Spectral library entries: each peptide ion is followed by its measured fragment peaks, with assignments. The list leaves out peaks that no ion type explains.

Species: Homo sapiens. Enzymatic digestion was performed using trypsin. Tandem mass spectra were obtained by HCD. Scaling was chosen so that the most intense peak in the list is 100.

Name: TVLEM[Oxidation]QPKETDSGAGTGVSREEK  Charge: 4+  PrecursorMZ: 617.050
101.0717(12) immonium Q
129.1025(36) y1-H2O
130.0865(8) y1-NH3
147.1132(12) y1
173.1292(100) a2
201.1238(28) b2
215.1397(10) internal LE-CO
226.1558(6) internal PK
243.1331(9) internal LE
258.1453(6) y2-H2O
276.1019(8) internal M[Oxidation]Q
276.1554(6) y2
453.2390(5) y8++
481.7515(7) y9++
571.2755(4) internal PKETD
589.3002(4) y12++
648.3327(9) y5
658.3077(5) internal PKETDS
747.4063(7) y6
804.4214(23) y7
865.4241(5) y17-H2O++
874.4287(10) y17++
905.4669(6) y8
962.4922(17) y9
Chance of being right: 99%